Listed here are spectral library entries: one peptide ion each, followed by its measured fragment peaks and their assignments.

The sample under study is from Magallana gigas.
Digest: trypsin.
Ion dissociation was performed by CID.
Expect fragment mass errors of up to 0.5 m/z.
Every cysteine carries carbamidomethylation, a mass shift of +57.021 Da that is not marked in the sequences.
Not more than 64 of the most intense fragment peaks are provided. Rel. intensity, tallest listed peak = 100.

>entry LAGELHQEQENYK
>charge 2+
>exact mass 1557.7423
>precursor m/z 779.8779
Peak m/z	intensity [%]	Ion
310.17	8	y2
371.23	11	b4
407.29	6	y3-NH3
424.23	13	y3
439.35	6
456.27	6	a5
508.26	6
538.31	16	y8++
552.31	5
553.21	12	y4
568.63	7
593.40	14
594.83	25	y9++
621.36	40	b6
622.36	10	b6 isotope
625.48	9	b11++
650.62	6
664.31	8	y5-NH3
679.29	8
681.29	25	y5
682.34	5	y5 isotope
688.00	100	y11++
706.95	19	b12++
714.59	8
715.44	10
723.57	37	y12++
727.50	5
731.40	6	b7-H2O
749.23	27	b7
750.26	11	b7 isotope
757.59	6
758.67	7
761.47	16
762.35	26
763.09	21
767.56	6
770.21	9
771.16	86	prec-H2O++
771.94	20
810.43	31	y6
811.35	8	y6 isotope
860.30	6	b8-H2O
878.45	19	b8
879.41	11	b8 isotope
920.45	8	y7-H2O
921.38	23	y7-NH3
922.45	6	y7-NH3 isotope
928.37	6
938.37	42	y7
939.42	19	y7 isotope
1006.44	17	b9
1007.55	11	b9 isotope
1029.36	6
1075.47	69	y8
1076.42	34	y8 isotope
1135.49	22	b10
1136.49	11	b10 isotope
1153.41	6
1188.55	19	y9
1189.53	10	y9 isotope
1249.54	14	b11
1250.55	8	b11 isotope
1412.68	12	b12
1413.57	13	b12 isotope
P(correct): 99%

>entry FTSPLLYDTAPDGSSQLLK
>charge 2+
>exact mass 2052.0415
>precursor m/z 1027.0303
Peak m/z	intensity [%]	Ion
576.38	5
593.42	4
597.36	4
602.44	8
603.33	5
623.46	4
641.42	9	b6-H2O
659.55	8	b6
732.55	10	y7
734.43	5
774.45	4
786.46	4
804.49	9	b7-H2O
805.48	6
822.49	8	b7
850.45	5	y16-H2O++
851.18	5
859.73	53	y16++
860.47	12
861.51	6
885.67	4
893.79	6
894.68	7
903.29	25	y17++
904.12	4
919.54	4	b8-H2O
937.51	9	b8
938.52	4	b8 isotope
944.51	100	y9
945.51	45	y9 isotope
946.56	8
974.55	4
983.58	7
985.54	5
989.47	7
990.52	4
992.57	5
997.51	12	y10-H2O
1003.60	5
1009.41	32
1010.47	17
1011.53	4
1015.52	27	y10
1016.59	12	y10 isotope
1017.73	5
1073.39	8
1091.50	20	b10-H2O
1092.52	7	b10-H2O isotope
1109.49	18	b10
1110.54	12	b10 isotope
1116.61	17	y11
1117.68	14	y11 isotope
1136.65	4
1214.67	4	y12-NH3
1231.62	31	y12
1232.70	23	y12 isotope
1233.67	6
1394.71	37	y13
1395.67	26	y13 isotope
1396.69	10
1507.81	13	y14
1508.83	7	y14 isotope
1519.81	4
1804.37	14
P(correct): 99%

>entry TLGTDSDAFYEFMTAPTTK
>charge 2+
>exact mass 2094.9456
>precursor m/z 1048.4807
Peak m/z	intensity [%]	Ion
428.44	13
446.32	94	y4
517.33	24	y5
618.44	33	y6
690.37	11	b7
725.40	8
743.40	25	b8-H2O
749.49	36	y7
750.47	13	y7 isotope
761.37	9	b8
848.49	11
859.50	18
860.43	12
872.51	11
890.42	33	b9-H2O
891.47	18	b9-H2O isotope
896.50	60	y8
897.50	17	y8 isotope
908.55	11	b9
932.48	25
941.31	13
942.18	9
958.48	16
986.43	8
990.64	24
1007.59	10	y9-H2O
1012.63	12
1017.37	9
1018.03	11
1025.53	59	y9
1026.51	30	y9 isotope
1029.73	10
1030.58	48
1031.48	15
1035.43	9
1164.64	8
1182.64	17	b11-H2O
1188.62	100	y10
1189.60	43	y10 isotope
1200.48	14	b11
1329.65	14	b12-H2O
1331.60	20
1332.67	17
1335.67	69	y11
1336.75	41	y11 isotope
1347.64	10	b12
1406.75	40	y12
1407.74	17	y12 isotope
1436.63	8
1460.66	12	b13-H2O
1478.74	12	b13
1521.65	12	y13
1522.77	10	y13 isotope
1561.76	18	b14-H2O
1579.71	14	b14
1608.77	23	y14
1609.84	9	y14 isotope
1614.75	14
1615.76	13
1632.71	40	b15-H2O
1633.73	18	b15-H2O isotope
1650.80	24	b15
1651.76	15	b15 isotope
1723.83	12	y15
P(correct): 99%